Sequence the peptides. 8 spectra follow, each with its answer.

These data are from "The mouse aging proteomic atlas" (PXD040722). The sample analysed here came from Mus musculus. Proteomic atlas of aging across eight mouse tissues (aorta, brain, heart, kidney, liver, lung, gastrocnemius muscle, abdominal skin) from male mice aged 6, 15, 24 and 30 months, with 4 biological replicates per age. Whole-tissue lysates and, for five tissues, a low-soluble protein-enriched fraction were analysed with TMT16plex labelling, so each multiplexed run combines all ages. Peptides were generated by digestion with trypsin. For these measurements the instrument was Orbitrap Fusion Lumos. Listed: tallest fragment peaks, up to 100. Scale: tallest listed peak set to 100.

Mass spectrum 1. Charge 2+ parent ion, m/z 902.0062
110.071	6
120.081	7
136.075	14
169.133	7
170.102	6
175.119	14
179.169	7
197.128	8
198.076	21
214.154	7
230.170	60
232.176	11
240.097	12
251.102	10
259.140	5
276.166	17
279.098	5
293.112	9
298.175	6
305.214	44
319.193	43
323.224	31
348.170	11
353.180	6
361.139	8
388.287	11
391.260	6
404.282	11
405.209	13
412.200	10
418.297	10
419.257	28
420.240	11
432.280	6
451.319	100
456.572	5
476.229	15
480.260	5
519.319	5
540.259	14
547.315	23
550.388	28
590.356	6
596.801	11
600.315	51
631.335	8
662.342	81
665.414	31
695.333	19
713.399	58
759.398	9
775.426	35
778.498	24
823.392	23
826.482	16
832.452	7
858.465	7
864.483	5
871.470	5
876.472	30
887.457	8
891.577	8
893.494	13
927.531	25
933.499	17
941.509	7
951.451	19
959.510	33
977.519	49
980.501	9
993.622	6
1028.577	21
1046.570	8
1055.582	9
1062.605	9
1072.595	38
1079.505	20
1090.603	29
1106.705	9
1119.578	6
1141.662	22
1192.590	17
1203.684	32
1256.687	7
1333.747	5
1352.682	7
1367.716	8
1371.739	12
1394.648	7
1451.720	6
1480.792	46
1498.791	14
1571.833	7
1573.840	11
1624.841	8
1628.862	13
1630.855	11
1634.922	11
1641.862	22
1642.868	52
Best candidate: [+304.2071]-NQDLTTILC[+45.9877]K[+304.2071] (prob. 0.90)
Peak assignments:
- y1+, 451.32
- y2+, 600.32
- y3+, 713.40
- y4+, 826.48
- y5+, 927.53
- y6+, 1028.58
- y7+, 1141.66
- y8+, 1256.69
- b1+, 419.26
- b2+, 547.32
- b3+, 662.34
- b4+, 775.43
- b5+, 876.47
- b6+, 977.52
- b7+, 1090.60
- b8+, 1203.68
- b9+, 1352.68
- y9-NH3+, 1367.72
- b5-H2O+, 858.47
- b6-H2O+, 959.51
- b7-H2O+, 1072.60
- a1+, 391.26
- a2+, 519.32
- a7+, 1062.61
- p-NH3++, 893.49
- intact tag, 305.21

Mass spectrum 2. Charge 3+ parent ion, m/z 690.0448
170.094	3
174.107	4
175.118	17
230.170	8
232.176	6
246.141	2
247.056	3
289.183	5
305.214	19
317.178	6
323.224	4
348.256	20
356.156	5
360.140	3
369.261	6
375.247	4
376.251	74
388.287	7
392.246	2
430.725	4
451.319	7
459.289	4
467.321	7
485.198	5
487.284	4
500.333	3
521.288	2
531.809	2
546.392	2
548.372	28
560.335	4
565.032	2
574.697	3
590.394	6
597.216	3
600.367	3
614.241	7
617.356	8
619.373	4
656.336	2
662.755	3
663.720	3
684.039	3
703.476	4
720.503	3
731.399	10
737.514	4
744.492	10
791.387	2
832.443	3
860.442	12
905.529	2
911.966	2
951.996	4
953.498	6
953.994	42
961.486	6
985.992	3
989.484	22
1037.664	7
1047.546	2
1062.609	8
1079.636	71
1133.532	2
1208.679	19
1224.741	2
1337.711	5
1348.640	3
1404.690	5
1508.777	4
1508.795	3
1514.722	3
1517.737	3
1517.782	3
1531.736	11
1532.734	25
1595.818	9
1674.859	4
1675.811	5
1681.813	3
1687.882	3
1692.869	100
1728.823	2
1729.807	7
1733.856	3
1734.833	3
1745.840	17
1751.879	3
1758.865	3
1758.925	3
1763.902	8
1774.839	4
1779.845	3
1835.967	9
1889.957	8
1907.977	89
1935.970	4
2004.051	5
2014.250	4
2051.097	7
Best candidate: [+304.2071]-APSGNEEPC[+45.9877]LLK[+304.2071]R (prob. 0.90)
Peak assignments:
- y1+, 175.12
- y3+, 720.50
- y6+, 1079.64
- y7+, 1208.68
- y8+, 1337.71
- y10+, 1508.80
- y11+, 1595.82
- y12+, 1692.87
- b1+, 376.25
- b3+, 560.34
- b4+, 617.36
- b5+, 731.40
- b6+, 860.44
- b7+, 989.48
- y2-NH3+, 590.39
- y3-NH3+, 703.48
- y6-NH3+, 1062.61
- y6-NH3++, 531.81
- y12-H2O+, 1674.86
- a1+, 348.26
- a6+, 832.44
- a7+, 961.49
- p-H2O+++, 684.04
- int. PC[+45.9877], 247.06
- int. PSGN, 356.16
- int. PC[+45.9877]L, 360.14
- int. PSGNE, 485.20
- int. LK[+304.2071], 546.39
- int. PSGNEE, 614.24
- int. PC[+45.9877]LLK[+304.2071], 905.53
- intact tag, 305.21

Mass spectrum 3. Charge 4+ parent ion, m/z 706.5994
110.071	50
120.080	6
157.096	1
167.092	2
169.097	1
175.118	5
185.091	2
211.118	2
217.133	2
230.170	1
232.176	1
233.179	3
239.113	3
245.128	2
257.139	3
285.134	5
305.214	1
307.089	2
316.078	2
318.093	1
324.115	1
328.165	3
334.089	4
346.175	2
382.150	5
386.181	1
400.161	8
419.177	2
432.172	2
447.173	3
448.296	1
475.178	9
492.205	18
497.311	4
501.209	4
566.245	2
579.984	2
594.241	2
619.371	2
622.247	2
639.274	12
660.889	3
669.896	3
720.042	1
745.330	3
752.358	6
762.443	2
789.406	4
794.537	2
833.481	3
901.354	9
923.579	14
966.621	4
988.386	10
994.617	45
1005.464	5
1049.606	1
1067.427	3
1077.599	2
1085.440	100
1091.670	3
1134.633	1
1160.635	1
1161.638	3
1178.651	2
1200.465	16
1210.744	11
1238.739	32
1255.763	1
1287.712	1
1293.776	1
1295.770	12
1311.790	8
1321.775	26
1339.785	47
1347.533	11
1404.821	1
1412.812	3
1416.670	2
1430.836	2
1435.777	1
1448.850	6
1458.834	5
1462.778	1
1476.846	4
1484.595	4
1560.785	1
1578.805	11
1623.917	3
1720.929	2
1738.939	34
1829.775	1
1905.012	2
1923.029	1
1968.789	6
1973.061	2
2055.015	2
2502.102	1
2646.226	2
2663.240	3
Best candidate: [+304.2071]-GK[+304.2071]EAPFTHFDPSC[+45.9877]LFPAC[+45.9877]R (prob. 0.90)
Peak assignments:
- y1+, 175.12
- y2+, 324.12
- y4+, 492.21
- y5+, 639.27
- y6+, 752.36
- y7+, 901.35
- y8+, 988.39
- y9+, 1085.44
- y10+, 1200.47
- y11+, 1347.53
- y12+, 1484.60
- y15+, 1829.78
- b2+, 794.54
- b3+, 923.58
- b4+, 994.62
- b5+, 1091.67
- b6+, 1238.74
- b7+, 1339.79
- b8+, 1476.85
- b9+, 1623.92
- b10+, 1738.94
- b12+, 1923.03
- y2-NH3+, 307.09
- y4-NH3+, 475.18
- y5-NH3+, 622.25
- y9-H2O+, 1067.43
- b7-H2O+, 1321.78
- b8-H2O+, 1458.83
- b10-H2O+, 1720.93
- b12-H2O+, 1905.01
- a4+, 966.62
- a6+, 1210.74
- a7+, 1311.79
- a8+, 1448.85
- int. PS-CO, 157.10
- int. AP, 169.10
- int. PS, 185.09
- int. TH-CO, 211.12
- int. PF-CO, 217.13
- int. TH, 239.11
- int. PF, 245.13
- int. HF-CO, 257.14
- int. HF, 285.13
- int. PSC[+45.9877]-H2O, 316.08
- int. PAC[+45.9877], 318.09
- int. PFT-H2O, 328.17
- int. PSC[+45.9877], 334.09
- int. PFT, 346.18
- int. FTH, 386.18
- int. HFD, 400.16
- int. PSC[+45.9877]L, 447.17
- int. THFD, 501.21
- int. PSC[+45.9877]LF, 594.24
- int. PFTHFD, 745.33
- immonium H, 110.07
- immonium F, 120.08
- intact tag, 305.21

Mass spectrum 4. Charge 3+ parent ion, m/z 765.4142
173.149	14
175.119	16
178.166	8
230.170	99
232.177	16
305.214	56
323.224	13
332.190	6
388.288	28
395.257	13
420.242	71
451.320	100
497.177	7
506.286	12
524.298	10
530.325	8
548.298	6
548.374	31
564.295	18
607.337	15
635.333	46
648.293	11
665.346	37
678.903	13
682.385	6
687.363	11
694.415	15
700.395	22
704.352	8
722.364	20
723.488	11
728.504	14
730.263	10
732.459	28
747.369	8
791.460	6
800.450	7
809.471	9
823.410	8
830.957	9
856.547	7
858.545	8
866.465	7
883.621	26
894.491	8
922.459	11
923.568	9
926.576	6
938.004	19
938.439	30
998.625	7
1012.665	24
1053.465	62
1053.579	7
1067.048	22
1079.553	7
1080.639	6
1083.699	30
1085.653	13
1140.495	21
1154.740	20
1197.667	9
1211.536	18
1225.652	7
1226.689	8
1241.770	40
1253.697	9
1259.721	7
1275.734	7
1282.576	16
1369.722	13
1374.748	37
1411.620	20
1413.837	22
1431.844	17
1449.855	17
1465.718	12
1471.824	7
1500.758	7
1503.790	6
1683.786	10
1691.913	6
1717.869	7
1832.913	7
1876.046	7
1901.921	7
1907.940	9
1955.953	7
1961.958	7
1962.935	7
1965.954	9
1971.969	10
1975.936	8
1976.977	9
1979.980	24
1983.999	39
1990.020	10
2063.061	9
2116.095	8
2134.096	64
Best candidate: (+304.21)-DSGASTDDSAAEK(+304.21)K(+304.21) (prob. 0.99)
Peak assignments:
- y1+, 451.32
- y2+, 883.62
- y3+, 1012.67
- y4+, 1083.70
- y5+, 1154.74
- y6+, 1241.77
- y7++, 678.90
- y8+, 1471.82
- y12++, 894.49
- y13++, 938.00
- b1+, 420.24
- b3+, 564.30
- b4+, 635.33
- b5+, 722.36
- b6+, 823.41
- b7+, 938.44
- b8+, 1053.47
- b9+, 1140.50
- b10+, 1211.54
- b11+, 1282.58
- b12+, 1411.62
- b13++, 922.46
- b5-H2O+, 704.35
- a4+, 607.34
- intact tag, 305.21

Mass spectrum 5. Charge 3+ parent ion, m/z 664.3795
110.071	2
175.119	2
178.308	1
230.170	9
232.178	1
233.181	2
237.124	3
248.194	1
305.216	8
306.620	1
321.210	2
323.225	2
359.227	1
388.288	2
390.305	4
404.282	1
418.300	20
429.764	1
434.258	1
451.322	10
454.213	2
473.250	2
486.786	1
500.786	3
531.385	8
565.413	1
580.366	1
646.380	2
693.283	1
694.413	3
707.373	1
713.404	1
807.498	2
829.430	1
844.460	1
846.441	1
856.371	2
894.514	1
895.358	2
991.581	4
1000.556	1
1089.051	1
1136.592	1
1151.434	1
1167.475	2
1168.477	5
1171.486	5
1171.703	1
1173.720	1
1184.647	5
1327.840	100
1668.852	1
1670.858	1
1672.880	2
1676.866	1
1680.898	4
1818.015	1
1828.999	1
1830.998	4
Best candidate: [+304.2071]-C[+45.9877]K[+304.2071]NPSINEK[+304.2071] (prob. 0.90)
Peak assignments:
- y1+, 451.32
- y2+, 580.37
- y3+, 694.41
- y4+, 807.50
- y5+, 894.51
- y6+, 991.58
- b1+, 454.21
- b3+, 1000.56
- b3++, 500.79
- b5+, 1184.65
- intact tag, 305.22

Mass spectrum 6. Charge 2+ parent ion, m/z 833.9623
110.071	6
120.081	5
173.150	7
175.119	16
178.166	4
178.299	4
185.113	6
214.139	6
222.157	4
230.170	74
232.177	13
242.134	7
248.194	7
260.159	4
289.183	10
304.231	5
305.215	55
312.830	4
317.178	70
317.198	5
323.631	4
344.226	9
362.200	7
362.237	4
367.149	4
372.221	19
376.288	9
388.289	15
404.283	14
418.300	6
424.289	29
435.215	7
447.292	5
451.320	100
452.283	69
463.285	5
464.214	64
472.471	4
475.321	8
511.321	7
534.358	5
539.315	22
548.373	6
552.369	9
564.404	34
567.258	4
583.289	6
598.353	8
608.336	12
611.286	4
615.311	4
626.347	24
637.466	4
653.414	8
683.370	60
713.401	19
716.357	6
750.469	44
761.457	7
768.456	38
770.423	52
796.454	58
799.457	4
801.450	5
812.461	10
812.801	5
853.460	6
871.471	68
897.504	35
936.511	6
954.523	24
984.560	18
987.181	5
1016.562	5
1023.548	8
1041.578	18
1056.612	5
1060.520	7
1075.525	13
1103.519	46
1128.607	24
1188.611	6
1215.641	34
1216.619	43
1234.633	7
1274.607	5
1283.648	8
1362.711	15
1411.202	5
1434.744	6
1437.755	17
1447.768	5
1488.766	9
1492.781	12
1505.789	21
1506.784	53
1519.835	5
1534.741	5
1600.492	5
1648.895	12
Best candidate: [+304.2071]-FSSGITGC[+45.9877]IK[+304.2071] (prob. 0.90)
Peak assignments:
- y1+, 451.32
- y2+, 564.40
- y3+, 713.40
- y4+, 770.42
- y5+, 871.47
- y6+, 984.56
- y7+, 1041.58
- y8+, 1128.61
- y9+, 1215.64
- b1+, 452.28
- b2+, 539.32
- b3+, 626.35
- b4+, 683.37
- b5+, 796.45
- b6+, 897.50
- b7+, 954.52
- b8+, 1103.52
- y5-H2O+, 853.46
- b3-H2O+, 608.34
- b7-H2O+, 936.51
- a1+, 424.29
- a2+, 511.32
- a3+, 598.35
- a5+, 768.46
- a8+, 1075.53
- immonium F, 120.08
- intact tag, 305.22

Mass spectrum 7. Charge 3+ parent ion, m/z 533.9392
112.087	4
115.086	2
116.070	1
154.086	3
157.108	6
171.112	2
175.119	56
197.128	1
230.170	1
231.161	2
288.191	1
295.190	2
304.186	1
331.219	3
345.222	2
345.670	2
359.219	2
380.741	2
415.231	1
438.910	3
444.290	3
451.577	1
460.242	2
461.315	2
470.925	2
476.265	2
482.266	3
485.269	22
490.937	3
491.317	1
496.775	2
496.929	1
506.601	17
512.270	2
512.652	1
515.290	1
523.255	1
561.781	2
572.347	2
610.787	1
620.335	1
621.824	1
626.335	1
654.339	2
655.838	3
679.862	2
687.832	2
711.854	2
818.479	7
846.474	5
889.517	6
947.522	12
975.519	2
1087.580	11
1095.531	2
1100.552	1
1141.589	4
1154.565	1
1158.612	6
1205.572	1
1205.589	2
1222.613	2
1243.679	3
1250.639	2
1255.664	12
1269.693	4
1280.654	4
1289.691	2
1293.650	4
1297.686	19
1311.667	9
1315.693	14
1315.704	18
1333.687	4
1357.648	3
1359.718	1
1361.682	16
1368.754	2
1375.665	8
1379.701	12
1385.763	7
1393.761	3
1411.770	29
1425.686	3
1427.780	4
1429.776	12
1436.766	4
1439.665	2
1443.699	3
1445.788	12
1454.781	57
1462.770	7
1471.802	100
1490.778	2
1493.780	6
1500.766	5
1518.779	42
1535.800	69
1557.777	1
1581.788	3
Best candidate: (+304.21)-RQQEEM(+15.99)M(+15.99)RR (prob. 0.90)
Peak assignments:
- y1+, 175.12
- y2+, 331.22
- b1+, 461.32
- b1++, 231.16
- b2++, 295.19
- b3++, 359.22
- b4+, 846.47
- b5+, 975.52
- b6++, 561.78
- b8+, 1425.69
- y1-H2O+, 157.11
- y3-H2O+, 460.24
- b2-NH3+, 572.35
- b4-NH3++, 415.23
- b7-CH4SO+, 1205.59
- b8-CH4SO+, 1361.68
- a4+, 818.48
- a5+, 947.52
- immonium R-NH3, 112.09

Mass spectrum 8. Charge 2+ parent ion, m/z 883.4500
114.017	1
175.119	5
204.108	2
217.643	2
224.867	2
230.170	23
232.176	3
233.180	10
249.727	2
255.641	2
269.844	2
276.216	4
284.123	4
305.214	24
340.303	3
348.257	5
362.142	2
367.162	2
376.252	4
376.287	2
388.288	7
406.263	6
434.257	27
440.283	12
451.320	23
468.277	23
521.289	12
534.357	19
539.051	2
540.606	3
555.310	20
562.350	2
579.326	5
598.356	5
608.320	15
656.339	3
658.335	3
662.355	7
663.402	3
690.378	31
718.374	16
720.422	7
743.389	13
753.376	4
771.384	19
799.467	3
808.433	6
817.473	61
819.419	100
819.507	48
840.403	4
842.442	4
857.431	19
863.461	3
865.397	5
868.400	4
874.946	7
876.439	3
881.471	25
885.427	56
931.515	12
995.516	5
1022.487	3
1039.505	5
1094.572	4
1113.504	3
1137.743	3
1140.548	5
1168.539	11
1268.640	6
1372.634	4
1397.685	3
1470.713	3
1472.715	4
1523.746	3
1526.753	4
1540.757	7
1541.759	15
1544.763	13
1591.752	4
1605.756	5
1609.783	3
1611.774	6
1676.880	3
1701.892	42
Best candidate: (+304.21)-ESSYNPGEM(+15.99)K(+304.21) (prob. 0.99)
Peak assignments:
- y1+, 451.32
- y2+, 598.36
- y5+, 881.47
- y6+, 995.52
- b1+, 434.26
- b2+, 521.29
- b3+, 608.32
- b4+, 771.38
- b5+, 885.43
- b7+, 1039.51
- b8+, 1168.54
- y2-CH4SO+, 534.36
- y3-CH4SO+, 663.40
- y4-CH4SO+, 720.42
- y5-CH4SO+, 817.47
- y5-H2O+, 863.46
- y6-CH4SO+, 931.52
- y7-CH4SO+, 1094.57
- y9-CH4SO+, 1268.64
- b4-H2O+, 753.38
- b5-NH3+, 868.40
- a1+, 406.26
- a4+, 743.39
- a5+, 857.43
- a8+, 1140.55
- int. PGE, 284.12
- intact tag, 305.21